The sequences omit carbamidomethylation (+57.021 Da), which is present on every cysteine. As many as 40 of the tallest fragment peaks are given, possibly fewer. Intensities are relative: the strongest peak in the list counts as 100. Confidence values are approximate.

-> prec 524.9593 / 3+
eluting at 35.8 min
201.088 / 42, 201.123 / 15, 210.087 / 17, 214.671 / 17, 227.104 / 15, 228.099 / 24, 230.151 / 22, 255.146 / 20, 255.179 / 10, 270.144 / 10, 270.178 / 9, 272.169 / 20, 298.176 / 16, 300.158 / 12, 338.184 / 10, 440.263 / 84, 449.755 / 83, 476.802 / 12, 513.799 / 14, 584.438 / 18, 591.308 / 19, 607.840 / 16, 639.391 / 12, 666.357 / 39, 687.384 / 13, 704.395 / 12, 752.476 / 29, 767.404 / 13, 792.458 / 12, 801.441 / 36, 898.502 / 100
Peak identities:
ion	m/z
y4	591.308
y5	704.395
y6	801.441
y7	898.502
y7++	449.755
y8++	513.799
y10++	607.840
b7++	338.184
b3-H2O	228.099
int(SI)	201.123
int(TK)	230.151
Potential peptides:
* GTSISTKPPLTK(+72.02)DR (0.35)
Observed mass: 1571.856 Da

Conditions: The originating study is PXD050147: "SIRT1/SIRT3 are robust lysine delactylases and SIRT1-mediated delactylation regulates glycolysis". Sampled organism(s): Homo sapiens. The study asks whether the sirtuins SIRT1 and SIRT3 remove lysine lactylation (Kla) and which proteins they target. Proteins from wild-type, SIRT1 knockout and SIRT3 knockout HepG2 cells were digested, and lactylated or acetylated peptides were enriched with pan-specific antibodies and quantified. Sample conditions: strain: HepG2; material: cells; health: hepatoblastoma; genotype: SIRT1 knockout; extract: lysine lactylation peptide enrichment (pan anti-Kla). The digest was prepared with trypsin. Run on Q Exactive HF, fragmented with HCD.